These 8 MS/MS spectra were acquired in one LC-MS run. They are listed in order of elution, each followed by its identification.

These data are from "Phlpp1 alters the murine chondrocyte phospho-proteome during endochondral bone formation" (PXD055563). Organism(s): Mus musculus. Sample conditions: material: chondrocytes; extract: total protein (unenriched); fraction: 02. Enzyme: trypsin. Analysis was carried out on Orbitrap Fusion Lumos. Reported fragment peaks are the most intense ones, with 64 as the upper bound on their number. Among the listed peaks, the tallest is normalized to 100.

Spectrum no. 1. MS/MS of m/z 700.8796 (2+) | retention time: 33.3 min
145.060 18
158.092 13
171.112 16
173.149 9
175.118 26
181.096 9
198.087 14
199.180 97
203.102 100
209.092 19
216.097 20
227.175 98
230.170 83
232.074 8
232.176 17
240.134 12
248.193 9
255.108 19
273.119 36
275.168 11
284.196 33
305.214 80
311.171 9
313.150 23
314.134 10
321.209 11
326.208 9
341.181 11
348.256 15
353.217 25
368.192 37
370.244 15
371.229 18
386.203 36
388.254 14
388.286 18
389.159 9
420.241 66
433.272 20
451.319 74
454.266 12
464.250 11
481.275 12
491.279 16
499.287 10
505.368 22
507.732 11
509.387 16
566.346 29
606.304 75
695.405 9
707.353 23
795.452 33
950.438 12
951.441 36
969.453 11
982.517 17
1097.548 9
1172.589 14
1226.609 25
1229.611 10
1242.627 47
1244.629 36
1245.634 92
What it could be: {"(+304.21)-DADTQDK(+304.21)": "99%"}
Explained intensity: 23%
Interpreted peaks: 305.214 whole tag, 606.304 b3, 451.319 y1, 420.241 b1, 795.452 y4, 566.346 y2, 707.353 b4, 491.279 b2, 950.438 b6

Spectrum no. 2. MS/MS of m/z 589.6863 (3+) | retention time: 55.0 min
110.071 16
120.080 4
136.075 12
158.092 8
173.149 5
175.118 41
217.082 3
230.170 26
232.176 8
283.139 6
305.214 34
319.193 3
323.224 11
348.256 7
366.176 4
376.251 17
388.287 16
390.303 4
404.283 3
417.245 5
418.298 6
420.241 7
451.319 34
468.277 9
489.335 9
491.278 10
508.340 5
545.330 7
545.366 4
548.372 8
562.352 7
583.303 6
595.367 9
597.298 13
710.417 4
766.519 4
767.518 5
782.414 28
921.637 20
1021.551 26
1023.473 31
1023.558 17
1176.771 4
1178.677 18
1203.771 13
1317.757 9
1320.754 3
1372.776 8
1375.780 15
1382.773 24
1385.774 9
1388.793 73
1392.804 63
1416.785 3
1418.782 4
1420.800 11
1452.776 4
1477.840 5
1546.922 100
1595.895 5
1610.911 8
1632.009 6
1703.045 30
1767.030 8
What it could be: {"(+304.21)-ALK(+304.21)PANM(+15.99)LER": "90%"}
Explained intensity: 21%
Interpreted peaks: 175.118 y1, 305.214 whole tag, 782.414 y7-CH4SO, 921.637 b3, 376.251 b1, 1203.771 b6, 489.335 b2, 158.092 y1-NH3, 348.256 a1, 417.245 y3, 366.176 y6-H2O^2, 545.366 b5^2

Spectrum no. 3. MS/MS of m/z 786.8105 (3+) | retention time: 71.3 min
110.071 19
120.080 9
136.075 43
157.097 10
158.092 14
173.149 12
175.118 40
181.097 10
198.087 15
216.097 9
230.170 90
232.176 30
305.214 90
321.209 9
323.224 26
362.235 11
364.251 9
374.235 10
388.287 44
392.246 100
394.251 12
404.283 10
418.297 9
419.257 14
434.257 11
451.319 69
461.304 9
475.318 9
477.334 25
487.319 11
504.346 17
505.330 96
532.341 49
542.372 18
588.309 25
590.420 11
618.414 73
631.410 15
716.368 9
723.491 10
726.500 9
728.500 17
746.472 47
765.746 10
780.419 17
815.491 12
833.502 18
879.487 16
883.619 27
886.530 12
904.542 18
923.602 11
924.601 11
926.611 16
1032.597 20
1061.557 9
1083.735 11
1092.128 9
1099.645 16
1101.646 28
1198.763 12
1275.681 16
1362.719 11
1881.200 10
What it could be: {"(+304.21)-SIIQSAQQDSIK(+304.21)K(+304.21)": "99%"}
Explained intensity: 49%
Interpreted peaks: 392.246 b1, 505.330 b2, 305.214 whole tag, 618.414 b3, 451.319 y1, 746.472 b4, 883.619 y2, 477.334 a2, 1032.597 b7, 833.502 b5, 904.542 b6, 542.372 y4^2, 1275.681 b9, 198.087 internal QS-H2O, 886.530 b6-H2O, 1198.763 y5, 815.491 b5-H2O, 1362.719 b10, 1083.735 y4, 487.319 b2-H2O, 590.420 a3, 216.097 internal QS, 364.251 a1

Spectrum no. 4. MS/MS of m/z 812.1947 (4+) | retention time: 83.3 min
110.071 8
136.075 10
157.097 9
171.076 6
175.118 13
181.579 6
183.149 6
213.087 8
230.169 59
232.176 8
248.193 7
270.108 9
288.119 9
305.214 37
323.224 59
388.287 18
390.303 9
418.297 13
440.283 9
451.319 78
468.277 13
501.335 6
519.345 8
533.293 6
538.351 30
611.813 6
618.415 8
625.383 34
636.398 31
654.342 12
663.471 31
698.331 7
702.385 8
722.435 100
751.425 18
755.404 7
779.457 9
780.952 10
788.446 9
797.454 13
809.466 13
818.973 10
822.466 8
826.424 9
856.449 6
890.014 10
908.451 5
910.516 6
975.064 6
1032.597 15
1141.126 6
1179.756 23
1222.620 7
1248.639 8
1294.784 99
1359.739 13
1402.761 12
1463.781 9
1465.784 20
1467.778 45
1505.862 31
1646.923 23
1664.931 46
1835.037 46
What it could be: {"(+304.21)-ITVEK(+304.21)DPDSALGISDGETSPSSK(+304.21)": "99%"}
Explained intensity: 51%
Interpreted peaks: 722.435 y4, 1294.784 b6, 451.319 y1, 1835.037 b12, 1664.931 b10, 305.214 whole tag, 625.383 y3, 538.351 y2, 1646.923 b10-H2O, 1179.756 b5, 418.297 b1, 797.454 b9^2, 809.466 y5, 390.303 a1, 288.119 internal GET, 270.108 internal GET-H2O, 788.446 b9-H2O^2, 519.345 b2, 213.087 internal DP, 618.415 b3, 910.516 y6, 501.335 b2-H2O

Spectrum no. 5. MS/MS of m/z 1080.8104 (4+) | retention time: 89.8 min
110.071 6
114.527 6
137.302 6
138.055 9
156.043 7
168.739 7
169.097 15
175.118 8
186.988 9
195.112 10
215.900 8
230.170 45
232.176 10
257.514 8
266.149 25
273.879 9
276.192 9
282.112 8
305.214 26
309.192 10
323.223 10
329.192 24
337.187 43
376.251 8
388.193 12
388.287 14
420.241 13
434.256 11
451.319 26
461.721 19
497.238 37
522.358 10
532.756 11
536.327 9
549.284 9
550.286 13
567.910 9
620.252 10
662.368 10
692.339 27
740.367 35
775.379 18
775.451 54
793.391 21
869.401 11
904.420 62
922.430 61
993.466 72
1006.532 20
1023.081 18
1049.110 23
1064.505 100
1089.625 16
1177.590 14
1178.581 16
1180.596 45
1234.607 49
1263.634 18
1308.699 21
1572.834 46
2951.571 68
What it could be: {"(+304.21)-EEETEAAIGAPPAAPEGPETK(+304.21)PVLM(+15.99)PLTEGPGAEGPR": "90%"}
Explained intensity: 60%
Interpreted peaks: 1064.505 b7, 993.466 b6, 2951.571 y27-CH4SO, 904.420 b5-H2O, 922.430 b5, 1234.607 b9, 1572.834 y16-CH4SO, 1180.596 y12, 337.187 internal APPA, 740.367 y8, 692.339 b3, 305.214 whole tag, 266.149 internal APP, 329.192 y3, 793.391 b4, 775.379 b4-H2O, 1263.634 y13-CH4SO, 169.097 internal AP, 1177.590 b8, 434.256 b1, 869.401 y9, 195.112 internal PP, 175.118 y1

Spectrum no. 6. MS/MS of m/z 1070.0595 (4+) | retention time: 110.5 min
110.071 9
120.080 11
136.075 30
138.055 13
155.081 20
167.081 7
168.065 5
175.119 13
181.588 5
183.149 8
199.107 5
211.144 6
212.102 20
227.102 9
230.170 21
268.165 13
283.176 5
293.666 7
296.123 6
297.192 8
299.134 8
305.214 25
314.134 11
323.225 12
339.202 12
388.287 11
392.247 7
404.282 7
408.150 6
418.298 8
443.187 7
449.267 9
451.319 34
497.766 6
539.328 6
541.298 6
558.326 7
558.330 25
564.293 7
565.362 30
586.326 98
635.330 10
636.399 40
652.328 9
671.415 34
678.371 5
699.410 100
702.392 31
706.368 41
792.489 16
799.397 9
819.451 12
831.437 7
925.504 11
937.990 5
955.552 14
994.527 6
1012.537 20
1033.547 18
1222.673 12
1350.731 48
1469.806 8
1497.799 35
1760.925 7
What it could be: {"(+304.21)-GSHIPESPLQFYVNYPNSGSVSAYGPGLVYGVANK(+304.21)": "90%"}
Explained intensity: 72%
Interpreted peaks: 699.410 b4, 586.326 b3, 1350.731 b10, 636.399 y3, 1497.799 b11, 671.415 a4, 451.319 y1, 136.075 Y immonium, 565.362 y2, 305.214 whole tag, 558.330 a3, 1012.537 b7, 212.102 internal PN, 155.081 internal GP, 792.489 y5, 955.552 y6, 268.165 internal PGL, 1222.673 b9, 339.202 internal PLQ, 314.134 internal PES, 120.080 F immonium, 925.504 b6, 449.267 b2, 227.102 internal PE, 652.328 internal PESPLQ, 110.071 H immonium, 1469.806 a11, 299.134 internal PNS, 183.149 internal IP-CO, 293.666 b3^2, 443.187 internal PNSGS, 211.144 internal IP, 296.123 internal PES-H2O, 497.766 b7-H2O^2, 994.527 b7-H2O, 199.107 internal PE-CO

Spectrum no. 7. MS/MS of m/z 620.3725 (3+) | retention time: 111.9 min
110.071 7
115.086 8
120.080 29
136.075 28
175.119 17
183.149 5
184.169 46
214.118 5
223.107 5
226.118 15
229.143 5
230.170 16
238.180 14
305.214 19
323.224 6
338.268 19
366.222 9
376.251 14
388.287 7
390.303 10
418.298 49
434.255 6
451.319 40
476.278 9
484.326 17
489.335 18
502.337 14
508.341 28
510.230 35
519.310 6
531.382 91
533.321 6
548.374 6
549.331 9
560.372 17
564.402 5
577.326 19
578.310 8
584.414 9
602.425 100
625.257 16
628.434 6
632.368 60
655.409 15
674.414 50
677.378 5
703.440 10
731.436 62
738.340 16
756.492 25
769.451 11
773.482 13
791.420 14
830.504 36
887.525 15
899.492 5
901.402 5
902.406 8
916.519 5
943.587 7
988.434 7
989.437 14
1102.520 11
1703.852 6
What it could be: {"(+304.21)-GNVGVVLFNFGK(+304.21)": "99%"}
Explained intensity: 28%
Interpreted peaks: 731.436 b5, 632.368 b4, 451.319 y1, 830.504 b6, 120.080 F immonium, 508.341 y2, 305.214 whole tag, 655.409 y3, 769.451 y4, 703.440 a5, 476.278 b2, 943.587 b7, 899.492 y5-NH3, 916.519 y5
Probable second peptide in the scan: (+304.21)-LLPQLSYLDGYDR, charge 3, m/z 619.67; its peaks: 175.119 y1, 510.230 y4, 531.382 b2, 625.257 y5, 628.434 b3, 738.340 y6, 756.492 b4, 901.402 y7, 988.434 y8

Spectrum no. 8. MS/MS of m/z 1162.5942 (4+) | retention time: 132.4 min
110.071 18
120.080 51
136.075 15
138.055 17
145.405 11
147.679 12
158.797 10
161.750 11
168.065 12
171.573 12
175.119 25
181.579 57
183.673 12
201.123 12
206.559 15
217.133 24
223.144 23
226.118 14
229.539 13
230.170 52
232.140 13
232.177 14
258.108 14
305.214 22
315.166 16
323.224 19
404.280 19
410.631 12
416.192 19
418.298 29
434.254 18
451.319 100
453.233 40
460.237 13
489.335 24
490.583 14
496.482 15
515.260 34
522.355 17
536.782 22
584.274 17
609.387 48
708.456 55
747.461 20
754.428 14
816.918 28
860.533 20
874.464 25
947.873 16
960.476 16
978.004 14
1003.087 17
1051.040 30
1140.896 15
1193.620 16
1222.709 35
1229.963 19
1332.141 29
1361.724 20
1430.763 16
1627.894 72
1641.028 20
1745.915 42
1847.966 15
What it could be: {"(+304.21)-EGPEGANLFIYHLPQEFGDQDLLQMFMPFGNVVSAK(+304.21)": "90%"}
Explained intensity: 34%
Interpreted peaks: 451.319 y1, 708.456 y4, 120.080 F immonium, 609.387 y3, 1745.915 b13, 1222.709 y9, 515.260 internal PFGNV, 816.918 b12^2, 305.214 whole tag, 416.192 internal PFGN, 434.254 b1, 110.071 H immonium, 522.355 y2, 136.075 Y immonium, 258.108 internal EGA